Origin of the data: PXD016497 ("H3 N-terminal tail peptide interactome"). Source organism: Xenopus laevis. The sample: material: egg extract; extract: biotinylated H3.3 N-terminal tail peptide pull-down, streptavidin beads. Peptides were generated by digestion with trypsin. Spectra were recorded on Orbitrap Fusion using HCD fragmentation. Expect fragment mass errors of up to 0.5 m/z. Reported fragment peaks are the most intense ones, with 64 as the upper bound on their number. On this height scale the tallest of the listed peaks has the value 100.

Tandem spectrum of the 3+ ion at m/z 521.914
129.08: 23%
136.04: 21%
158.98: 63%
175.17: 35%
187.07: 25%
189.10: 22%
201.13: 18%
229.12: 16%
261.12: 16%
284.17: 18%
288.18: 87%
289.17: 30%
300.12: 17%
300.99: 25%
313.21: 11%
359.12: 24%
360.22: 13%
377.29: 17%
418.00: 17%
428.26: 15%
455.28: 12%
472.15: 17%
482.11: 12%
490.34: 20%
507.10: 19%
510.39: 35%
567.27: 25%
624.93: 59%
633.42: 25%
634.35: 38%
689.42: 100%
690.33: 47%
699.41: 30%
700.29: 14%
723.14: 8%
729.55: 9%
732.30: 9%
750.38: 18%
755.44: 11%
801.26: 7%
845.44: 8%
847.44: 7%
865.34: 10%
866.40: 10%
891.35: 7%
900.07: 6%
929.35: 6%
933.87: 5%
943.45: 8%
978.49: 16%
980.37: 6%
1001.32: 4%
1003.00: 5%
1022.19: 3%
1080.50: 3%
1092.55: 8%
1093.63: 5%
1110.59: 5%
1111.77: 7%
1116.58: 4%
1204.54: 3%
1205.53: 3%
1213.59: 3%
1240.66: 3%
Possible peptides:
1) DAEDNIREMLMAR [confident]
Modified residues: none; Elemental formula: C62H106N20O23S2; Calculated mass: 1562.7181 Da; Explained intensity: 49%; Bonds covered: 9 of 12; Residues whose order the peaks leave open: D1-A2, I6-R7, M11-A12
Peak assignments:
y(11)(2+): 689.42
a(3): 288.18
a(2): 158.98
y(10)(2+): 624.93
y(1): 175.17
y(8)(2+): 510.39
y(9)(2+): 567.27
b(2): 187.07
y(3)-H2O: 359.12
y(3)(2+): 189.10
y(4): 490.34
y(6): 750.38
b(8)(2+) or y(4)-H2O: 472.15
y(3): 377.29
y(2)-NH3: 229.12
b(8): 943.45
y(9)-NH3: 1116.58